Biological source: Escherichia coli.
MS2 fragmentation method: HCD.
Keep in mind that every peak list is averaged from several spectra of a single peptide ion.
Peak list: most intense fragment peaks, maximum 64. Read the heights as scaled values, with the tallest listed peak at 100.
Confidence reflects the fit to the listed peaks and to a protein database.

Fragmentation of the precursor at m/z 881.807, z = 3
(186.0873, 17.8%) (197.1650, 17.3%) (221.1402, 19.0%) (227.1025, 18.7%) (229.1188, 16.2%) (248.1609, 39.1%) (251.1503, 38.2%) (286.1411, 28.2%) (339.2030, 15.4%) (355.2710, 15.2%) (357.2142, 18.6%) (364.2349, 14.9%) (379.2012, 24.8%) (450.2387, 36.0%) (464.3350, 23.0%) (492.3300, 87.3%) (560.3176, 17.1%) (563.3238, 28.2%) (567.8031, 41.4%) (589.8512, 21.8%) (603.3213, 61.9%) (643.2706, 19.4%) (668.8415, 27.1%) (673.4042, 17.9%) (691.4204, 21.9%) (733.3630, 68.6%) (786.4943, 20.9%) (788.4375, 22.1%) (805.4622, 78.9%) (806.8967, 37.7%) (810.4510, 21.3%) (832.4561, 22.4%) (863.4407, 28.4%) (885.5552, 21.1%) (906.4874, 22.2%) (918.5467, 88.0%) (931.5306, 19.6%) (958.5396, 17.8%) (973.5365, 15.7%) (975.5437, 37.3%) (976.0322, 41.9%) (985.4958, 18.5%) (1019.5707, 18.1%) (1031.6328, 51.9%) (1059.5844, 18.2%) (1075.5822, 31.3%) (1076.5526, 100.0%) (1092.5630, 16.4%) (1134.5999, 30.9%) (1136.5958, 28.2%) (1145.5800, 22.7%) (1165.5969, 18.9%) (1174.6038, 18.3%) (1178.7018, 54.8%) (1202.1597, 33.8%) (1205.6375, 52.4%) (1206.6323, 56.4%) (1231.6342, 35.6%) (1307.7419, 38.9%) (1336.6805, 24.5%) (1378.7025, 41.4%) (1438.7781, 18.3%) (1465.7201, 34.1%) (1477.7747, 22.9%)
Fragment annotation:
mz,ion
248.1609,y2 +TK
379.2012,y3 +M
450.2387,y4 +A
563.3238,y5 +L
691.4204,y6 +K
805.4622,y7 +N
918.5467,y8 +I
1031.6328,y9 +L
1178.7018,y10 +F
589.8512,y10++
1307.7419,y11 +E
1438.7781,y12 +M
1076.5526,y19++
355.2710,b3 +KII
492.3300,b4 +H
906.4874,b8
1019.5707,b9 +I
1134.5999,b10 +D
567.8031,b10++
1205.6375,b11 +A
603.3213,b11++
1336.6805,b12 +M
668.8415,b12++
1465.7201,b13 +E
733.3630,b13++
806.8967,b14++ +F
863.4407,b15++ +L
673.4042,y6-H2O
788.4375,y7-NH3
464.3350,a4
229.1188,internal ID
251.1503,internal IH
364.2349,internal IIH
643.2706,internal PMGEID
1206.6323,b11 13C
Top candidate: KIIHPMGEIDAMEFLINKLAMTK
Match probability: 99%
Molecular formula: C119H199N29O32S3
Theoretical neutral mass: 2642.3998 Da
Source protein: Transcription termination factor Rho (rho, P0AG30)
Protein positions: 385-407
Taxon: Escherichia coli
Residues the ladder does not order: K1-I3, P5-E8, T22-K23